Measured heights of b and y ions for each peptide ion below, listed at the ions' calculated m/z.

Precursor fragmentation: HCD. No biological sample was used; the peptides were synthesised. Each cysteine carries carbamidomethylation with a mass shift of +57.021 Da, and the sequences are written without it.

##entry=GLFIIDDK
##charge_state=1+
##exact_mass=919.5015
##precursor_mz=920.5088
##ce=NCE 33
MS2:
[147.113:60] [y1]
[171.113:50] [b2]
[262.140:230] [y2]
[318.181:999] [b3]
[377.167:310] [y3]
[431.265:330] [b4]
[490.251:350] [y4]
[544.349:40] [b5]
[603.335:130] [y5]
[750.403:90] [y6]
[774.403:10] [b7]

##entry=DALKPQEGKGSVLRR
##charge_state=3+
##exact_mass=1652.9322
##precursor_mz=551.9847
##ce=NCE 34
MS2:
[175.119:90] [y1]
[187.071:70] [b2]
[300.155:20] [b3]
[436.775:60] [y8^2]
[501.296:20] [y9^2]
[565.325:30] [y10^2]
[613.852:999] [y11^2]
[677.899:140] [y12^2]
[734.441:50] [y13^2]

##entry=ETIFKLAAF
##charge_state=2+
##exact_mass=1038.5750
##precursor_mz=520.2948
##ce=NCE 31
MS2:
[166.086:999] [y1]
[231.098:140] [b2]
[237.123:270] [y2]
[308.160:110] [y3]
[344.182:30] [b3]
[405.250:20] [y7^2]
[421.245:40] [y4]
[549.340:300] [y5]
[696.408:539] [y6]
[732.429:20] [b6]
[803.466:40] [b7]
[809.492:120] [y7]
[874.503:30] [b8]

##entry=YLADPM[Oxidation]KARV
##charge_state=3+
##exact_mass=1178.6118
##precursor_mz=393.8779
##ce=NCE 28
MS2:
[274.187:10] [y2]
[277.155:80] [b2]
[310.681:30] [y5^2]
[345.224:60] [y3]
[359.207:999] [y6^2]
[416.721:80] [y7^2]
[452.239:210] [y8^2]
[463.219:20] [b4]
[473.319:130] [y4]
[508.781:190] [y9^2]
[620.355:50] [y5]
[717.408:130] [y6]
[832.435:20] [y7]

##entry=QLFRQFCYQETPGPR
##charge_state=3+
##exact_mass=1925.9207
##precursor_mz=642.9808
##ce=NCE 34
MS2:
[175.119:250] [y1]
[213.627:180] [y4^2]
[329.193:170] [y3]
[426.246:929] [y4]
[527.294:549] [y5]
[656.336:999] [y6]
[691.812:60] [y11^2]
[769.862:70] [y12^2]
[784.395:529] [y7]
[820.446:80] [b6]
[843.396:889] [y13^2]
[899.938:180] [y14^2]
[947.458:360] [y8]
[980.477:90] [b7]
[1143.540:70] [b8]

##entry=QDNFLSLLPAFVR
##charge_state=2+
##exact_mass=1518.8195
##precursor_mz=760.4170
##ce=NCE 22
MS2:
[175.119:50] [y1]
[244.093:110] [b2]
[274.187:20] [y2]
[358.136:100] [b3]
[421.256:30] [y3]
[492.293:30] [y4]
[505.204:190] [b4]
[589.346:999] [y5]
[618.288:160] [b5]
[702.430:450] [y6]
[705.320:40] [b6]
[815.514:340] [y7]
[818.404:40] [b7]
[902.546:989] [y8]
[931.488:100] [b8]
[1015.630:500] [y9]
[1162.698:150] [y10]
[1391.768:20] [y12]